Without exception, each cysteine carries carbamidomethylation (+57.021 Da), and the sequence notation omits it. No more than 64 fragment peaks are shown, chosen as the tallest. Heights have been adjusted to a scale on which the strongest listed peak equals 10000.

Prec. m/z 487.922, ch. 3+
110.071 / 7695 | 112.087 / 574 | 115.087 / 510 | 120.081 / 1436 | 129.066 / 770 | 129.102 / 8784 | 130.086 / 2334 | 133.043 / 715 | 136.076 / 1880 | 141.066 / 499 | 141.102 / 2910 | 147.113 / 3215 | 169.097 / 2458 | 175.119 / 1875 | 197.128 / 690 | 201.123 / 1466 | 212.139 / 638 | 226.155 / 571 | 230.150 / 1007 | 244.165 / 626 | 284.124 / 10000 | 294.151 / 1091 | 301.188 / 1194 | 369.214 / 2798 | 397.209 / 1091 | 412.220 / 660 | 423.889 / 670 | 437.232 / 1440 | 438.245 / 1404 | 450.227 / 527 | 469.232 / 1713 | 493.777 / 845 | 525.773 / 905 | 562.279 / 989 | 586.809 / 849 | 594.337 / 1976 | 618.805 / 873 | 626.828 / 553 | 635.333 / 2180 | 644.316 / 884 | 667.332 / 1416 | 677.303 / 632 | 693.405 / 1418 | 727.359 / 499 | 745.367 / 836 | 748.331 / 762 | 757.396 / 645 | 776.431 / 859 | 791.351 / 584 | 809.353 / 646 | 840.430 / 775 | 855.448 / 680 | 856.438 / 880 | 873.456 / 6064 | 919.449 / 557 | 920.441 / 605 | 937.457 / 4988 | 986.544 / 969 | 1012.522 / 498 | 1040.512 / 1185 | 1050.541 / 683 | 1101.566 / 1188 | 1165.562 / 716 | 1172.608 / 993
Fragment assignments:
- imm R-NH3, 112.087
- imm F, 120.081
- y1-H2O, 129.102
- y1-NH3, 130.086
- y1, 147.113
- b2, 226.155
- y2-CH4SO, 230.150
- int. PAD, 284.124
- y2, 294.151
- int. PADI, 397.209
- b4, 412.220
- y7-CH4SO 2+, 437.232
- b8-NH3 2+, 438.245
- y7 2+, 469.232
- y8-CH4SO 2+, 493.777
- y8 2+, 525.773
- y10-CH4SO 2+, 586.809
- y10 2+, 618.805
- y11-CH4SO 2+, 635.333
- int. PNRFE, 644.316
- y11 2+, 667.332
- int. PNRFEM[Oxidation], 791.351
- y7-CH4SO, 873.456
- y7-H2O, 919.449
- y7, 937.457
- y8-CH4SO, 986.544
- y8, 1050.541
- y9-CH4SO, 1101.566
- y9, 1165.562
- y10-CH4SO, 1172.608
Proposed sequence: KPADIPNRFEM[Oxidation]K
P(correct): 99%
Formula: C64H104N18O19S | Explained intensity: 59% | Taxon: Homo sapiens | Precursor neutral mass: 1460.744 Da | Order not fixed by the main ion series: P6-E10

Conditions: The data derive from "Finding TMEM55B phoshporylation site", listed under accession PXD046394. The sample analysed here came from Homo sapiens. The sample: strain: U2OS; material: cells; genotype: TMEM55B wild type-GFP expression (adenovirus); treatment: sodium arsenite; dose: 300 µM; time: 2 h; extract: GFP pull-down, gel band, chymotrypsin digest. Note that the data were acquired on Orbitrap Fusion Lumos with HCD fragmentation.